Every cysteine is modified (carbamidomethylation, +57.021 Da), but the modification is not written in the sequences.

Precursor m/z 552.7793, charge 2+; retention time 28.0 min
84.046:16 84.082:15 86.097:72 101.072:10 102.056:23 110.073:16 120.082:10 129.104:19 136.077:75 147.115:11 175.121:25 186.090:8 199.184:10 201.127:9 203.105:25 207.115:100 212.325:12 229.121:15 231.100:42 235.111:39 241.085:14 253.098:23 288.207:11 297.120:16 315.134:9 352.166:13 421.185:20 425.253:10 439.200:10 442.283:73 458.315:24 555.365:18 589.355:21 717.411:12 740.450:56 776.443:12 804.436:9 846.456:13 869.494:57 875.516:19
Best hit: EEEQMGLLR, 99%
Elemental formula: C45H77N13O17S; Calculated monoisotopic mass: 1103.5281 Da; Precursor error: +14.4 ppm; Matched intensity: 28%; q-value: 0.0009; Organism: Homo sapiens; Observed mass: 1103.544 Da; Peptide ends: one end was not made by the enzyme
Peak labels: imm. E-H2O 84.046 | imm. L/I 86.097 | imm. Q 101.072 | a1 102.056 | y1 175.121 | a2 231.100 | b2-H2O 241.085 | y2 288.207 | y4 458.315 | y5 589.355 | y6 717.411 | y7 846.456

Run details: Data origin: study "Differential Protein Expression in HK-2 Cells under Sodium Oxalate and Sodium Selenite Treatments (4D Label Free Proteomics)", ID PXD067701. Material from Homo sapiens was analysed. The sample: strain: HK-2; material: cells. Digestion was done with trypsin. MS2 spectra: HCD, acquired on Q Exactive.